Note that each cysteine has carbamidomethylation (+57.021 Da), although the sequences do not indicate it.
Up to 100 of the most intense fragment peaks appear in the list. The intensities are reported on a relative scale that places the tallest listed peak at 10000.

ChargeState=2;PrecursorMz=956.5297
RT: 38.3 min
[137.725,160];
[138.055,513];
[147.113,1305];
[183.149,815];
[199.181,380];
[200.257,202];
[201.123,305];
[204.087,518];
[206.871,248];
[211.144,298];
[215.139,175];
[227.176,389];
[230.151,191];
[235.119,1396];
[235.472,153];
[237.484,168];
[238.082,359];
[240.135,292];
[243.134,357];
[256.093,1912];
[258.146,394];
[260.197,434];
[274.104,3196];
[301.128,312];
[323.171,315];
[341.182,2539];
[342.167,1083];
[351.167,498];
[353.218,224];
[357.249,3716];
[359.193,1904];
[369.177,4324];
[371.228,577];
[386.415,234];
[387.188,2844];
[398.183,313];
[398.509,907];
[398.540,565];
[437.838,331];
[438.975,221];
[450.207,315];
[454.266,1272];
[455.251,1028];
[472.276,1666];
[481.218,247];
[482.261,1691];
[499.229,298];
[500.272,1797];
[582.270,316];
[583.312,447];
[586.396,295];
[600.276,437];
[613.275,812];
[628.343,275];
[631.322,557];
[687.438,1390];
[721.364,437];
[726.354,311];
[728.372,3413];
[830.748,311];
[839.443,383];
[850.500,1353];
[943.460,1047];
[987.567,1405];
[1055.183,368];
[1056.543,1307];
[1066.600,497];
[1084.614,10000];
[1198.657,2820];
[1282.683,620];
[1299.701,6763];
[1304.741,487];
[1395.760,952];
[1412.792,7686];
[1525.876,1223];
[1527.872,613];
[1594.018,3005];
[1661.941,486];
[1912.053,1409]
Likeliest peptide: EGSLIITNPHYTTKPLK (firm, 99%)
Elemental formula: C87H142N22O26
Calculated mass: 1911.0466 Da
Precursor mass error: -0.9 ppm
Bonds covered: 13 of 16
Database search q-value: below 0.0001
Order not shown by the fragments: E1-S3, T13-K14
Fragment annotation: y(1) +K (147.113); y(2) +L (260.197); y(3) +P (357.249); y(5) +TK (586.396); y(6) +T (687.438); y(7) +Y (850.500); y(8) +H (987.567); y(9) +P (1084.614); y(10) +N (1198.657); y(11) +T (1299.701); y(12) +I (1412.792); y(13) +I (1525.876); b(3) +EGS (274.104); b(4) +L (387.188); b(5) +I (500.272); y(9)-H2O (1066.600); y(11)-NH3 (1282.683); y(12)-NH3 (1395.760); b(3)-H2O (256.093); b(4)-H2O (369.177); b(5)-H2O (482.261); a(4) (359.193); a(5) (472.276); parent (1912.053); int PL-CO (183.149); int LI-CO (199.181); int SL (201.123); int PL (211.144); int IT (215.139); int LI (227.176); int TK (230.151); int PH (235.119); int GSL-H2O (240.135); int GSL (258.146); int HY (301.128); int GSLI (371.228); int PHY (398.183); int TNPH (450.207); int PHYT (499.229); int PHYTT (600.276); int PHYTTK (728.372)

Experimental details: Sample origin: Schistosoma mansoni. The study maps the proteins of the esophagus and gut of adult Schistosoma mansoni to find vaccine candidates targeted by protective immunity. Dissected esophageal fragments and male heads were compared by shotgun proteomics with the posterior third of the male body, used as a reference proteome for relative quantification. The protease used was trypsin.